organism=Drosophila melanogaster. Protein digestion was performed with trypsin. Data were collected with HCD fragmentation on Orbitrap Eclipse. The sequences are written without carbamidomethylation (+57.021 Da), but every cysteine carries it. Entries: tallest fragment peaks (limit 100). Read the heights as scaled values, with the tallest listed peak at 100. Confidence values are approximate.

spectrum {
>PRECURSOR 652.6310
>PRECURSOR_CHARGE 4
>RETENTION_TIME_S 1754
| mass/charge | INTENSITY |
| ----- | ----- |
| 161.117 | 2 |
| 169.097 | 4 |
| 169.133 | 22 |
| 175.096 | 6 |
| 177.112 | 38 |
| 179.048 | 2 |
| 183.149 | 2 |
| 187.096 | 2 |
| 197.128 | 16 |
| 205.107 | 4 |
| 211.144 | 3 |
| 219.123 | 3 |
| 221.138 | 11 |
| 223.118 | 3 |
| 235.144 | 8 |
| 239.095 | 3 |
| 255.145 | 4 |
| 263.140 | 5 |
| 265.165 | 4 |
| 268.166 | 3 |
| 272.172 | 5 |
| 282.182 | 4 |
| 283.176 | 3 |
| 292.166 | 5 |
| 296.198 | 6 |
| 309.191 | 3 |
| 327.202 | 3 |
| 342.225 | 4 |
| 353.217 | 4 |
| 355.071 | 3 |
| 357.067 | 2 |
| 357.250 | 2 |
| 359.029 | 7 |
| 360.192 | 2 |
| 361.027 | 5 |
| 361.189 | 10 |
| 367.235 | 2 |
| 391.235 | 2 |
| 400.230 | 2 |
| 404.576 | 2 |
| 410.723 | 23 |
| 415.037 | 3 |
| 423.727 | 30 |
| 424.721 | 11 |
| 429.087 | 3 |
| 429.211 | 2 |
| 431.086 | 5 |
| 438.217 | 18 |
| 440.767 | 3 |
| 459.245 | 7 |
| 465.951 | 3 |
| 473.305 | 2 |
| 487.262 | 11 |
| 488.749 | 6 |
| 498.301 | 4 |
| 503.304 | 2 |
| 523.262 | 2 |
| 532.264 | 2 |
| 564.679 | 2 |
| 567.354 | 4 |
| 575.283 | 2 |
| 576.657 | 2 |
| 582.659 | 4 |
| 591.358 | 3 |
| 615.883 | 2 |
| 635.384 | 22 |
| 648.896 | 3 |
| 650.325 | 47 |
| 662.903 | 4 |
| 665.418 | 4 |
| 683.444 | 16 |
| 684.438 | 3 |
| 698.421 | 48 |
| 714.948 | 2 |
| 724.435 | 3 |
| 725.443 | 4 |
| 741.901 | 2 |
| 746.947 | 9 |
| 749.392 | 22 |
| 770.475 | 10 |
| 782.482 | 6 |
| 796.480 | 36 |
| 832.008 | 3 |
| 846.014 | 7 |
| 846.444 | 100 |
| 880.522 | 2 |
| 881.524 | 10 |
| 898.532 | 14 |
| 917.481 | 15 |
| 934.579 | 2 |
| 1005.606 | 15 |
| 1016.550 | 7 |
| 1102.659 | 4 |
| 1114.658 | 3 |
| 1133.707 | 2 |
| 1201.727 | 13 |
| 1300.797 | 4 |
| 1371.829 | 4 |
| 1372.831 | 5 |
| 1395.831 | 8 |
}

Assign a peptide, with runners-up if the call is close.
1. VYKPGKKIEAPLAPVVAPVYSQPR (prob. 99%)

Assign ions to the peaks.
internal-AP = 169.097; internal-PV-CO = 169.133; internal-PL-CO = 183.149; internal-PV = 197.128; internal-PL = 211.144; a2 = 235.144; y2-NH3 = 255.145; b2 = 263.140; internal-APV = 268.166; y2 = 272.172; internal-APL = 282.182; internal-KPG = 283.176; internal-YK = 292.166; internal-PVV = 296.198; internal-APLA = 353.217; internal-PVY = 360.192; internal-APVV = 367.235; b3 = 391.235; y3 = 400.230; b11^3+ = 404.576; y7^2+ = 423.727; y8^2+ = 459.245; b13^3+ = 465.951; y4 = 487.262; b14^3+ = 498.301; internal-PVYSQ = 575.283; y5 = 650.325; b12^2+ = 662.903; b13^2+ = 698.421; b14^2+ = 746.947; y6 = 749.392; b15^2+ = 796.480; b16^2+ = 846.014; y7 = 846.444; y8 = 917.481; y9 = 1016.550; b10 = 1114.658; b13 = 1395.831

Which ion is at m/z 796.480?
m/z 796.480 corresponds to b15^2+, i.e. the first 15 residues (VYKPGKKIEAPLAPV), charge 2+.